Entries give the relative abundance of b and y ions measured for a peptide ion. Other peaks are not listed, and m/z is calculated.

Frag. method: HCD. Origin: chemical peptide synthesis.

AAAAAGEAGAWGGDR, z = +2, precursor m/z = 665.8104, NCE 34
	picco 143.081 int. 35 = b2
	picco 175.119 int. 15 = y1
	picco 214.119 int. 74 = b3
	picco 285.156 int. 44 = b4
	picco 290.146 int. 1 = y2
	picco 347.167 int. 2 = y3
	picco 356.193 int. 8 = b5
	picco 404.189 int. 17 = y4
	picco 413.214 int. 3 = b6
	picco 542.257 int. 5 = b7
	picco 590.268 int. 20 = y5
	picco 613.294 int. 1 = b8
	picco 661.305 int. 9 = y6
	picco 670.315 int. 2 = b9
	picco 718.327 int. 52 = y7
	picco 741.353 int. 1 = b10
	picco 789.364 int. 56 = y8
	picco 918.406 int. 21 = y9
	picco 975.428 int. 100 = y10
	picco 1046.465 int. 63 = y11
	picco 1117.502 int. 18 = y12
	picco 1188.539 int. 6 = y13

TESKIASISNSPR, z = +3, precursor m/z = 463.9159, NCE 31
	picco 175.119 int. 24 = y1
	picco 231.098 int. 19 = b2
	picco 237.127 int. 4 = y4++
	picco 272.172 int. 18 = y2
	picco 280.643 int. 4 = y5++
	picco 359.204 int. 20 = y3
	picco 446.225 int. 9 = b4
	picco 473.247 int. 40 = y4
	picco 560.279 int. 100 = y5
	picco 580.325 int. 11 = y11++
	picco 673.363 int. 12 = y6
	picco 717.378 int. 22 = b7
	picco 760.395 int. 18 = y7
	picco 831.432 int. 15 = y8
	picco 944.516 int. 10 = y9

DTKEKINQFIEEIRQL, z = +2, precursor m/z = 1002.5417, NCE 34
	picco 132.102 int. 2 = y1
	picco 217.082 int. 7 = b2
	picco 260.160 int. 3 = y2
	picco 345.177 int. 18 = b3
	picco 416.262 int. 33 = y3
	picco 474.219 int. 70 = b4
	picco 529.346 int. 54 = y4
	picco 602.314 int. 23 = b5
	picco 658.388 int. 31 = y5
	picco 715.398 int. 34 = b6
	picco 738.372 int. 3 = b12++
	picco 765.936 int. 24 = y12++
	picco 787.431 int. 47 = y6
	picco 829.441 int. 15 = b7
	picco 830.457 int. 14 = y13++
	picco 872.965 int. 10 = b14++
	picco 894.504 int. 21 = y14++
	picco 900.515 int. 41 = y7
	picco 936.994 int. 12 = b15++
	picco 945.028 int. 29 = y15++
	picco 957.500 int. 7 = b8
	picco 1047.583 int. 55 = y8
	picco 1104.568 int. 6 = b9
	picco 1175.642 int. 33 = y9
	picco 1217.652 int. 4 = b10
	picco 1289.685 int. 100 = y10
	picco 1402.769 int. 48 = y11
	picco 1530.864 int. 8 = y12

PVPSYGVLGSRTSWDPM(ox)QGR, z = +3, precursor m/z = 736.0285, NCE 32
	picco 175.119 int. 5 = y1
	picco 197.128 int. 40 = b2
	picco 232.140 int. 1 = y2
	picco 302.647 int. 1 = y5++
	picco 604.287 int. 83 = y5
	picco 668.807 int. 2 = y11++
	picco 697.318 int. 19 = y12++
	picco 719.314 int. 2 = y6
	picco 753.860 int. 21 = y13++
	picco 803.394 int. 9 = y14++
	picco 831.904 int. 25 = y15++
	picco 870.472 int. 7 = b9
	picco 913.436 int. 27 = y16++
	picco 956.952 int. 25 = y17++
	picco 1005.479 int. 100 = y18++

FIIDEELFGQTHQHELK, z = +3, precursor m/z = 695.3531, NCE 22
	picco 147.113 int. 1 = y1
	picco 260.197 int. 2 = y2
	picco 261.160 int. 29 = b2
	picco 374.244 int. 3 = b3
	picco 489.271 int. 1 = b4
	picco 539.275 int. 3 = y9++
	picco 612.810 int. 3 = y10++
	picco 618.313 int. 1 = b5
	picco 669.352 int. 4 = y11++
	picco 733.873 int. 5 = y12++
	picco 747.356 int. 1 = b6
	picco 798.394 int. 7 = y13++
	picco 855.908 int. 28 = y14++
	picco 912.450 int. 100 = y15++
	picco 968.992 int. 4 = y16++
	picco 969.473 int. 4 = b16++
	picco 1020.522 int. 1 = y8